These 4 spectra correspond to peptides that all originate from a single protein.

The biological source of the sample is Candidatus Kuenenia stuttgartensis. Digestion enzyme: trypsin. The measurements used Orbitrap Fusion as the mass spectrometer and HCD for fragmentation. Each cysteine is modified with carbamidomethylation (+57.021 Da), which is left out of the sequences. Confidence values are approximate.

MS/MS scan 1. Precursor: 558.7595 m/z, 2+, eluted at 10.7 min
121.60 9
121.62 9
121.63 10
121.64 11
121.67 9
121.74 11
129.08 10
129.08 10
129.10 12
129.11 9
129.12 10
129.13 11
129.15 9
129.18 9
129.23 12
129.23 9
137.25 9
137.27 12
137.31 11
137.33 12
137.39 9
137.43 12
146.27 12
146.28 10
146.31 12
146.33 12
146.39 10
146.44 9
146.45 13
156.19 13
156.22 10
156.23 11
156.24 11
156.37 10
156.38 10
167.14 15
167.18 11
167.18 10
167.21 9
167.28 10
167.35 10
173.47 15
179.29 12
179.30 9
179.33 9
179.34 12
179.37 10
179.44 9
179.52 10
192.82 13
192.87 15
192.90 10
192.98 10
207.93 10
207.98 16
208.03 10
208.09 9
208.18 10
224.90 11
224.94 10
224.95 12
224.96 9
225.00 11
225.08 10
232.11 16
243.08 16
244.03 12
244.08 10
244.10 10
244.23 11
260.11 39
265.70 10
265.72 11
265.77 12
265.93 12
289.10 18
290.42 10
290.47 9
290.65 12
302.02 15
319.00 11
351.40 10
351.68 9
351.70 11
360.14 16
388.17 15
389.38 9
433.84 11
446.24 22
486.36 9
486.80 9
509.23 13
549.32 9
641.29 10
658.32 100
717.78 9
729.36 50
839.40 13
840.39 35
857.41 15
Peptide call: VCQAPDGNQK (almost certain)
Explained peaks:
mz,ion
658.32,y6
729.36,y7
260.11,b2
840.39,y8-NH3
446.24,y4
360.14,internal CQA
232.11,a2
388.17,b3
857.41,y8
509.23,y9++
839.40,y8-H2O
129.10,y1-H2O
641.29,y6-NH3

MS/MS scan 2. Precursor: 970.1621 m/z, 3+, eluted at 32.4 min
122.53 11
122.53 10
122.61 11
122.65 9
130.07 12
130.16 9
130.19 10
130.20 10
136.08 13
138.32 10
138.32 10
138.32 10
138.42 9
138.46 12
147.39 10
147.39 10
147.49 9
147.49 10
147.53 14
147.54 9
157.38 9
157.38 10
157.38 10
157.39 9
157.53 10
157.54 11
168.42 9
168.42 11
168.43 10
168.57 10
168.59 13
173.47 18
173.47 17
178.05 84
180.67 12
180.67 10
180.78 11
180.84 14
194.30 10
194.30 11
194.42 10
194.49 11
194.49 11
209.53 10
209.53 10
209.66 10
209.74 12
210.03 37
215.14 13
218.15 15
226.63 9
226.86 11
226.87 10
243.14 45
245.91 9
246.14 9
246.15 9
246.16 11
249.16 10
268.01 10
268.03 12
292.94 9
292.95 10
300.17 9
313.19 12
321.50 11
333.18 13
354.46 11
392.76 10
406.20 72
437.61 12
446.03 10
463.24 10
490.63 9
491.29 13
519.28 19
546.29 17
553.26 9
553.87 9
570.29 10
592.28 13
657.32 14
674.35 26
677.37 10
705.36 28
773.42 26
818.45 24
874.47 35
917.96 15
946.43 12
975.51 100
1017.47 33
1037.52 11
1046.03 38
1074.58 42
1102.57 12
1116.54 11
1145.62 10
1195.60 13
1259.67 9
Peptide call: LEYIWLPSKQEFDNAVTTVQNVDAK (almost certain)
Explained peaks:
mz,ion
975.51,y9
406.20,b3
243.14,b2
1074.58,y10
1046.03,y19++
874.47,y8
705.36,b5
674.35,y6
773.42,y7
818.45,b6
519.28,b4
546.29,y5
917.96,b15++
218.15,y2
657.32,y6-NH3
136.08,Y immonium
1195.60,y21++
333.18,y3
592.28,internal EYIW
491.29,a4
215.14,a2
1102.57,y20++
313.19,internal PSK
1037.52,y19-NH3++
1145.62,y11
570.29,internal PSKQE
677.37,a5
463.24,internal YIW
1259.67,y12

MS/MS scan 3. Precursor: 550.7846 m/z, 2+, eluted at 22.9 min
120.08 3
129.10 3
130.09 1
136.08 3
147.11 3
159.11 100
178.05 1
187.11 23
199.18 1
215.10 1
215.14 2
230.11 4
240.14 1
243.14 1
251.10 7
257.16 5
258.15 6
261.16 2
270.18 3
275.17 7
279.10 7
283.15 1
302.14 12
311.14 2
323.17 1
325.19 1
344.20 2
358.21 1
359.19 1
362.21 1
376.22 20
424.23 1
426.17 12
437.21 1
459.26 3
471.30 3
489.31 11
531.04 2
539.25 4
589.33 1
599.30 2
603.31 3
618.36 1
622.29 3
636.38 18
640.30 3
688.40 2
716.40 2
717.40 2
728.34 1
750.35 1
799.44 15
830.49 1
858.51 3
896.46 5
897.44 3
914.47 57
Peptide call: SVDYFLTQK (almost certain)
Explained peaks:
mz,ion
159.11,a2
914.47,y7
187.11,b2
376.22,y3
636.38,y5
799.44,y6
302.14,b3
426.17,internal DYF
489.31,y4
251.10,internal DY-CO
279.10,internal DY
275.17,y2
258.15,y2-NH3
257.16,y2-H2O
896.46,y7-H2O
539.25,internal DYFL
230.11,internal TQ
136.08,Y immonium
129.10,y1-H2O
147.11,y1
120.08,F immonium
471.30,y4-H2O
897.44,y7-NH3
311.14,internal YF
261.16,internal FL
215.14,internal LT
344.20,internal FLT-H2O
362.21,internal FLT
130.09,y1-NH3
215.10,internal VD
359.19,y3-NH3
618.36,y5-H2O
283.15,internal YF-CO
424.23,internal YFL
358.21,y3-H2O

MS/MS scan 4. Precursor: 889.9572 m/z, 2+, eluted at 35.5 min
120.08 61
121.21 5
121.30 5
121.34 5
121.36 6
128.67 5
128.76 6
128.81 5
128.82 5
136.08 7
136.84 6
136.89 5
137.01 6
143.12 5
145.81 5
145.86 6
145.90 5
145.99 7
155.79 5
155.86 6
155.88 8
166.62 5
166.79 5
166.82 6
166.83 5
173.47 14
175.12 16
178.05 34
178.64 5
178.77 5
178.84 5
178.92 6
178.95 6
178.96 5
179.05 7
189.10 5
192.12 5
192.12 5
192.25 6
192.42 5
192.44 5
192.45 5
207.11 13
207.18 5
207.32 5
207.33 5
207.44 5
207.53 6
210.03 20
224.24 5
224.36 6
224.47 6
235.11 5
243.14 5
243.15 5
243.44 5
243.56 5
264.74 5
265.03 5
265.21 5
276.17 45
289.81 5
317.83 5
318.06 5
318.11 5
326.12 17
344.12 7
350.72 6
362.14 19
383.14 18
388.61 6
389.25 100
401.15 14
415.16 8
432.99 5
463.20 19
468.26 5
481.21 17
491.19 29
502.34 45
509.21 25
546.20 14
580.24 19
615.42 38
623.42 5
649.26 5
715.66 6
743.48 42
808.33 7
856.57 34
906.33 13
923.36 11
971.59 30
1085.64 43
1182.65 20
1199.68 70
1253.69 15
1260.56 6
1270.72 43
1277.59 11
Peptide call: (pyro)-QYSFANNDLQLIITR (almost certain)
Explained peaks:
mz,ion
389.25,y3
1199.68,y10
120.08,F immonium
276.17,y2
502.34,y4
1085.64,y9
1270.72,y11
743.48,y6
615.42,y5
856.57,y7
971.59,y8
491.19,b4-H2O
509.21,b4
1182.65,y10-NH3
362.14,b3
580.24,b5
481.21,a4
175.12,y1
1253.69,y11-NH3
207.11,internal SF-CO
906.33,b8-NH3
1277.59,b11
923.36,b8
415.16,internal ANND
344.12,b3-H2O
136.08,Y immonium
808.33,b7
1260.56,b11-NH3
235.11,internal SF

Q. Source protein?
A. Similar to ResB-like c-type cytochrome synthesis protein (resB, Q1PZJ2, Kuenenia stuttgartiensis).

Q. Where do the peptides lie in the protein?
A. SVDYFLTQK (161-169), LEYIWLPSKQEFDNAVTTVQNVDAK (293-317), VCQAPDGNQK (425-434), QYSFANNDLQLIITR (454-468).

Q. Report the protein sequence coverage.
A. 59 of 629 residues (9%).